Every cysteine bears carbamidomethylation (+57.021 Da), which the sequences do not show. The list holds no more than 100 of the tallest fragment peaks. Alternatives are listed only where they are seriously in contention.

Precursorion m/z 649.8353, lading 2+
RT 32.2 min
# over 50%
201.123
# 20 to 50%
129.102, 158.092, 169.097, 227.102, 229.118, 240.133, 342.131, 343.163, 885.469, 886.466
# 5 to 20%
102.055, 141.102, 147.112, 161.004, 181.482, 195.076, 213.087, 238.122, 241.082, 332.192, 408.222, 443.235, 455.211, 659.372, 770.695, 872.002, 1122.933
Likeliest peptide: DINAPEVEVQGK (prob. 0.99)
Modified residues: none | Molecular formula: C55H91N15O21 | Theoretical neutral mass: 1297.6514 Da | Mass error: +3.6 ppm | Backbone bonds with an ion: 6 of 11 | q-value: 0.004 | Observed mass: 1297.656 Da | Peptide ends: one end was not made by the enzyme | Order taken from the database: D1-I2, P5-E6, V7-V9, Q10-G11
Peak assignments: 201.123: a2 | 169.097: int AP | 343.163: b3 | 229.118: b2 | 129.102: y1-H2O | 227.102: int PE | 885.469: y8 | 102.055: imm E | 141.102: int AP-CO | 659.372: y6 | 455.211: int PEVE | 332.192: y3 | 443.235: y8 2+ | 147.112: y1

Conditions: The specimen is from Mus musculus. The proteins underwent trypsin digestion. MS used: Q Exactive.